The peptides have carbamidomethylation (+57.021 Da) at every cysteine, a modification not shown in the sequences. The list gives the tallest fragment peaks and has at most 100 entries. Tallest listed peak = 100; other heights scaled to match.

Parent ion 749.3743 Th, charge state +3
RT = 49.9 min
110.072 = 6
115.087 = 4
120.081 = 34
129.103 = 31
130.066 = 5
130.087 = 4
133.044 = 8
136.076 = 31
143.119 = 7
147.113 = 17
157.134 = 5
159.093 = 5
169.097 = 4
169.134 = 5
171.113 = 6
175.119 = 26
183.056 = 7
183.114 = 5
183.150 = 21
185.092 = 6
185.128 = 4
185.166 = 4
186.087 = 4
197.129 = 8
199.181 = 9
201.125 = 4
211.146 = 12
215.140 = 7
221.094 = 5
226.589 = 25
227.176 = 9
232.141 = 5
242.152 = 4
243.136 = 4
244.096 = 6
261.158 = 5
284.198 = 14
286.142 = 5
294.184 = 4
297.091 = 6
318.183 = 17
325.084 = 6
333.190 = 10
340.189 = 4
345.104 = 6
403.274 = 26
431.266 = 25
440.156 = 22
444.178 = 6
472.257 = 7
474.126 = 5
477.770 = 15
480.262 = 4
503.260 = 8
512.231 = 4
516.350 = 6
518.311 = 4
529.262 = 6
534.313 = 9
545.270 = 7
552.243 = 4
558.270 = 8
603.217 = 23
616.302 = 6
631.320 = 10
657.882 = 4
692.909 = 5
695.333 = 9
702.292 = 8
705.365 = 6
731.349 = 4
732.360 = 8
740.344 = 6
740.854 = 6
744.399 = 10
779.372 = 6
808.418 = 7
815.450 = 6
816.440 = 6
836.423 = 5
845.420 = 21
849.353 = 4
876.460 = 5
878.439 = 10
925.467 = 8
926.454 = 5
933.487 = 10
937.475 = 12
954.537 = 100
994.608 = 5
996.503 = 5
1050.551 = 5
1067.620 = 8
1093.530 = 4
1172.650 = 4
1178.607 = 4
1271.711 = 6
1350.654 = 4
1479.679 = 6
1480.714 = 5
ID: IGDGDVPIEGDQIEIHYYGR
Confidence: fairly high
Elemental formula: C99H148N26O34; Error: +16.0 ppm; Matched intensity: 20%; Observed mass: 2245.101 Da
Peak identities: H immonium at 110.072 | Y immonium at 136.076 | a(2) at 143.119 | b(2) at 171.113 | y(1) at 175.119 | y(2) at 232.141 | b(3) at 286.142 | y(4) at 558.270 | y(5) at 695.333 | y(12)-H2O^2 at 731.349 | y(12)^2 at 740.344 | y(6) at 808.418 | y(14)-H2O^2 at 836.423 | y(14)^2 at 845.420 | b(9)-H2O at 878.439 | b(17)^2 at 926.454 | y(7) at 937.475 | y(8) at 1050.551 | y(9) at 1178.607 | y(11) at 1350.654 | y(12) at 1479.679

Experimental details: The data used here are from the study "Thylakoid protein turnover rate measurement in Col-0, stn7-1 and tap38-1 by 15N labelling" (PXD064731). Organism of origin: Arabidopsis thaliana. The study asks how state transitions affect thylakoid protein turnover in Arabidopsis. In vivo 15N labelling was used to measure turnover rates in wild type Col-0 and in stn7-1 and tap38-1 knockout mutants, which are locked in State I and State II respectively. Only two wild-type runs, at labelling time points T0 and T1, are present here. The sample: strain: Col-0; genotype: wild type; treatment: 15N metabolic labelling. Proteolysis was carried out with trypsin. Fragmentation was carried out by HCD, with Orbitrap Exploris 240 as the instrument.